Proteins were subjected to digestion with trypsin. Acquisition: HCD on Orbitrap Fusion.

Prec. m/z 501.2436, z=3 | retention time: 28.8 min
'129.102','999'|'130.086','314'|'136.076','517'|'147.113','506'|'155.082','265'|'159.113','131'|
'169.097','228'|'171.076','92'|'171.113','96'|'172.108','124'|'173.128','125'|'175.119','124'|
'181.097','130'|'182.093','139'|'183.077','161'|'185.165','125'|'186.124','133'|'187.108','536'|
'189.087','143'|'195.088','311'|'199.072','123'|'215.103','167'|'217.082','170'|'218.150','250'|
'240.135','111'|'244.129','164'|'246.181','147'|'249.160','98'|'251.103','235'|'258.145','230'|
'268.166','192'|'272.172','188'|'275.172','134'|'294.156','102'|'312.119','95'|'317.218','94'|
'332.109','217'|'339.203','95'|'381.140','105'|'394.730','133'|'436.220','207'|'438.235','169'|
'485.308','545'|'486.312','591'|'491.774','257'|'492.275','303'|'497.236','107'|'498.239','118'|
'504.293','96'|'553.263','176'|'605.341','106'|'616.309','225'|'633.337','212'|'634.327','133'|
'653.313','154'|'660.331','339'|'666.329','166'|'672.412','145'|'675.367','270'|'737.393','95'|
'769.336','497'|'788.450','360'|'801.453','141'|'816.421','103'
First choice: GKSYPTVSEDYQK, probability 0.99
Molecular formula: C66H100N16O24
Precursor mass error: -0.4 ppm
Identified fragments:
'129.102','999' [y1-18]|'130.086','314' [y1-17]|'136.076','517' [imm Y]|'147.113','506' [y1]|'155.082','265' [unassigned]|'159.113','131' [unassigned]|
'169.097','228' [b2-17]|'171.076','92' [unassigned]|'171.113','96' [unassigned]|'172.108','124' [unassigned]|'173.128','125' [unassigned]|'175.119','124' [unassigned]|
'181.097','130' [unassigned]|'182.093','139' [unassigned]|'183.077','161' [unassigned]|'185.165','125' [unassigned]|'186.124','133' [b2]|'187.108','536' [unassigned]|
'189.087','143' [unassigned]|'195.088','311' [unassigned]|'199.072','123' [unassigned]|'215.103','167' [unassigned]|'217.082','170' [unassigned]|'218.150','250' [unassigned]|
'240.135','111' [unassigned]|'244.129','164' [unassigned]|'246.181','147' [unassigned]|'249.160','98' [unassigned]|'251.103','235' [unassigned]|'258.145','230' [y2-17]|
'268.166','192' [unassigned]|'272.172','188' [unassigned]|'275.172','134' [y2]|'294.156','102' [unassigned]|'312.119','95' [unassigned]|'317.218','94' [unassigned]|
'332.109','217' [internal-SED]|'339.203','95' [unassigned]|'381.140','105' [unassigned]|'394.730','133' [unassigned]|'436.220','207' [b4]|'438.235','169' [y3]|
'485.308','545' [unassigned]|'486.312','591' [unassigned]|'491.774','257' [unassigned]|'492.275','303' [unassigned]|'497.236','107' [unassigned]|'498.239','118' [unassigned]|
'504.293','96' [unassigned]|'553.263','176' [y4]|'605.341','106' [unassigned]|'616.309','225' [b6-18]|'633.337','212' [unassigned]|'634.327','133' [unassigned]|
'653.313','154' [unassigned]|'660.331','339' [unassigned]|'666.329','166' [unassigned]|'672.412','145' [unassigned]|'675.367','270' [unassigned]|'737.393','95' [unassigned]|
'769.336','497' [y6]|'788.450','360' [unassigned]|'801.453','141' [unassigned]|'816.421','103' [unassigned]